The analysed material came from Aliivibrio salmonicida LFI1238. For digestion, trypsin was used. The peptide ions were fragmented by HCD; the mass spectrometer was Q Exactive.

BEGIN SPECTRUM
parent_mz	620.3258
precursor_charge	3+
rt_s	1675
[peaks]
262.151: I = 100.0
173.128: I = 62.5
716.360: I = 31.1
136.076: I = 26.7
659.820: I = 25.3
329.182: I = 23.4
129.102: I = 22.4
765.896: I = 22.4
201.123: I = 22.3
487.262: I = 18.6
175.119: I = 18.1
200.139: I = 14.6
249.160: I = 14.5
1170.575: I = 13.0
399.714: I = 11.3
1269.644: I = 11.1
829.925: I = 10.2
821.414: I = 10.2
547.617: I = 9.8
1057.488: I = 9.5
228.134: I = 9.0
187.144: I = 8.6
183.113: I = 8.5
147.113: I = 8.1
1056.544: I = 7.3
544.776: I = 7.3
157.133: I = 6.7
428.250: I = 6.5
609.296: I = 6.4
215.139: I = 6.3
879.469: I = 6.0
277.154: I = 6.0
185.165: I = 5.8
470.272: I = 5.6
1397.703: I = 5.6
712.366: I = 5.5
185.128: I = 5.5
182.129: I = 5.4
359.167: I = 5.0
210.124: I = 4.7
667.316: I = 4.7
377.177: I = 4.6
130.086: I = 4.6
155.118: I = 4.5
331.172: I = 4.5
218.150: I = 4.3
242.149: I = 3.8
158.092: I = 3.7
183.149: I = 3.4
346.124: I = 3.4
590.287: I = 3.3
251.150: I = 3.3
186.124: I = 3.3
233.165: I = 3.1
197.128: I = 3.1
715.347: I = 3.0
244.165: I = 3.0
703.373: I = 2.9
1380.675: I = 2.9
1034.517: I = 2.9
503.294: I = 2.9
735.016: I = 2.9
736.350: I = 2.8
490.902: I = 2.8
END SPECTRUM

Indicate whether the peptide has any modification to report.
Yes: deamidation on N14.

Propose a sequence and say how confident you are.
SLQVITEDLQAQRN(+0.98)SR, almost certain, 99%

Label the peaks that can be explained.
y2	262.151
a2	173.128
y12 2+	716.360
y11 2+	659.820
b3	329.182
y13 2+	765.896
b2	201.123
y8 2+	487.262
y1	175.119
int(QV-CO)	200.139
y14 2+	829.925
y14-NH3 2+	821.414
int(QV)	228.134
int(IT-CO)	187.144
b2-H2O	183.113
y9 2+	544.776
b4	428.250
y10 2+	609.296
int(IT)	215.139
y3-H2O	359.167
y3	377.177
y5 2+	331.172
int(LQ)	242.149
y1-NH3	158.092
int(TED)	346.124
int(IT-H2O)	197.128
y6-NH3	715.347

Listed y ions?
y1, y2, y3, y5, y8, y9, y10, y11, y12, y13 and y14.

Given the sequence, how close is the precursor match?
The m/z calculates to 620.3254, so the error is +0.6 ppm.

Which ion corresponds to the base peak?
m/z 262.151 is y2: the last 2 residues (SR), charge 1+.

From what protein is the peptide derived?
Serine--tRNA ligase (serS, B6ENN5), residues 39 to 54.